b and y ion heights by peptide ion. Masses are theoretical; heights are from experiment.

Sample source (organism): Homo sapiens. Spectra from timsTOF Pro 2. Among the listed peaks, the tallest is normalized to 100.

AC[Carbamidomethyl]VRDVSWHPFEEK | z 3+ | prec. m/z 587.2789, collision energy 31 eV
BEGIN PEAKS
[393.693, 83] "y6(2+)"
[405.198, 100] "y3"
[556.259, 61] "b9(2+)"
[602.271, 43] "b5"
[649.319, 46] "y5"
[701.340, 42] "b6"
[742.841, 67] "b12(2+)"
[786.378, 35] "y6"
[788.372, 54] "b7"
[974.451, 66] "b8"
[1111.510, 34] "b9"
END PEAKS

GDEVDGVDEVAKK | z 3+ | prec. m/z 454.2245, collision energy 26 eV
BEGIN PEAKS
[302.098, 84] "b3"
[345.195, 5] "y6(2+)"
[346.245, 27] "y3"
[423.240, 100] "y8(2+)"
[445.313, 57] "y4"
[480.753, 68] "y9(2+)"
[516.194, 29] "b5"
[530.288, 96] "y10(2+)"
[574.356, 27] "y5"
[594.809, 48] "y11(2+)"
[652.322, 18] "y12(2+)"
[689.383, 89] "y6"
[787.310, 49] "b8"
[788.451, 33] "y7"
[845.473, 67] "y8"
[916.353, 8] "b9"
[960.500, 84] "y9"
[1059.568, 15] "y10"
END PEAKS

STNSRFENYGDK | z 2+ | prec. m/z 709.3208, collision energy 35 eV
BEGIN PEAKS
[319.161, 75] "y3"
[482.225, 92] "y4"
[596.267, 69] "y5"
[725.310, 61] "y6"
[822.374, 100] "b7"
[1099.480, 21] "b9"
[1156.502, 55] "b10"
[1271.529, 91] "b11"
END PEAKS

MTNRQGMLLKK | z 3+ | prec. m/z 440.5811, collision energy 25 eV
BEGIN PEAKS
[275.208, 67] "y2"
[388.292, 73] "y3"
[487.302, 71] "y8(2+)"
[501.376, 84] "y4"
[503.239, 41] "b4"
[544.324, 79] "y9(2+)"
[594.848, 100] "y10(2+)"
[632.416, 42] "y5"
[688.320, 63] "b6"
[689.438, 60] "y6"
[932.444, 32] "b8"
END PEAKS

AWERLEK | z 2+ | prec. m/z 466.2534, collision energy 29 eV
BEGIN PEAKS
[258.124, 13] "b2"
[276.155, 19] "y2"
[387.166, 13] "b3"
[389.239, 6] "y3"
[543.267, 21] "b4"
[545.341, 24] "y4"
[656.352, 13] "b5"
[674.383, 100] "y5"
[785.394, 58] "b6"
[860.462, 38] "y6"
END PEAKS

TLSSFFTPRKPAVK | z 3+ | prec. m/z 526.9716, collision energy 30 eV
BEGIN PEAKS
[398.264, 8] "y7(2+)"
[414.271, 15] "y4"
[448.787, 14] "y8(2+)"
[519.274, 7] "b9(2+)"
[522.322, 13] "y9(2+)"
[536.271, 12] "b5"
[595.856, 37] "y10(2+)"
[639.372, 32] "y11(2+)"
[667.367, 13] "b12(2+)"
[682.888, 100] "y12(2+)"
[739.430, 11] "y13(2+)"
[784.388, 13] "b7"
[795.520, 43] "y7"
[896.568, 1] "y8"
[1043.636, 15] "y9"
[1190.704, 10] "y10"
END PEAKS

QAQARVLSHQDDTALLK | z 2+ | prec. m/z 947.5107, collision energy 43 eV
BEGIN PEAKS
[328.162, 100] "b3"
[373.281, 48] "y3"
[545.366, 87] "y5"
[767.452, 61] "b7"
[775.420, 36] "y7"
[1040.537, 29] "y9"
[1127.569, 16] "y10"
END PEAKS

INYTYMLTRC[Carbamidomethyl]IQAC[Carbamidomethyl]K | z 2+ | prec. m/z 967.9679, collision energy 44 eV
BEGIN PEAKS
[378.181, 70] "y3"
[492.245, 100] "b4"
[655.309, 64] "b5"
[786.349, 80] "b6"
[1036.503, 76] "y8"
[1280.627, 61] "y10"
[1544.738, 34] "y12"
END PEAKS